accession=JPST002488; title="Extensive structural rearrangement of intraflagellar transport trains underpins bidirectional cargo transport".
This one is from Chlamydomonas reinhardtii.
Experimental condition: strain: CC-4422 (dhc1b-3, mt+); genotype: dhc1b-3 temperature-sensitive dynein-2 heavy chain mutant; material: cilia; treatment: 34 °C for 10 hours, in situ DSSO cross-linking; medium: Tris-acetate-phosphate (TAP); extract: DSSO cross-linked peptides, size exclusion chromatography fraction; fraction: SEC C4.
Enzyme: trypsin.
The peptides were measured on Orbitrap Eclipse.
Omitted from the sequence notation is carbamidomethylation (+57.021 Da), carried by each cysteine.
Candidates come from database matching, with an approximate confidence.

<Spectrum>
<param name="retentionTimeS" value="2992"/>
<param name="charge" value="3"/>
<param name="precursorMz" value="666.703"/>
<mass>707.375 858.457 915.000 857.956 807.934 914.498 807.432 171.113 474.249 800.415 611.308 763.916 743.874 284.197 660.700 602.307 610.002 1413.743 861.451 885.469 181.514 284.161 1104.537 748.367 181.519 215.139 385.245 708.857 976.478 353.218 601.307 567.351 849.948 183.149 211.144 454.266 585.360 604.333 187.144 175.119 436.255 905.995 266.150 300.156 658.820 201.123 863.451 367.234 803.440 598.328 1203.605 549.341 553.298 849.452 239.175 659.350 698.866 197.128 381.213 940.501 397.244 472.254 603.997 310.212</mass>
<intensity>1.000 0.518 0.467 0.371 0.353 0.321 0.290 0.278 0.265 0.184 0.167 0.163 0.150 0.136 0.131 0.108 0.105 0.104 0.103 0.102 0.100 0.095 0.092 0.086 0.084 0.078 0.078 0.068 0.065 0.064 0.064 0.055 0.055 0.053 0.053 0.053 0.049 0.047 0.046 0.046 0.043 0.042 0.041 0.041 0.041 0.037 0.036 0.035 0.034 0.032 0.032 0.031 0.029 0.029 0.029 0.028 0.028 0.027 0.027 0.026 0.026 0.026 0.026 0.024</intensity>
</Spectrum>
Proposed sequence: AVLTSLPLVQDLHHPAMR
How sure: 99%
Mods: none; Calculated mass: 1997.0881 Da; Share of listed intensity explained: 79%; Observed mass: 1997.087 Da; Order not shown by the fragments: A1-V2, P7-L8, P15-M17
Fragment annotation: 171.113 is b2+, 175.119 is y1+, 183.149 is LP-CO internal, 187.144 is LT-CO internal, 197.128 is LT-H2O internal, 201.123 is SL internal, 211.144 is LP internal, 215.139 is LT internal, 284.197 is b3+, 310.212 is PLV internal, 367.234 is b4-H2O+, 385.245 is b4+, 454.266 is b5-H2O+, 474.249 is y4+, 553.298 is PLVQD internal, 567.351 is b6-H2O+, 585.360 is b6+, 602.307 is y10++, 610.002 is y16+++, 611.308 is y5+, 660.700 is p-H2O+++, 698.866 is y12-NH3++, 707.375 is y12++, 748.367 is y6+, 763.916 is y13++, 807.432 is y14++, 807.934 is y14++ isotope, 857.956 is y15++, 858.457 is y15++ isotope, 861.451 is y7+, 914.498 is y16++, 915.000 is y16++ isotope, 976.478 is y8+, 1104.537 is y9+, 1203.605 is y10+, 1413.743 is y12+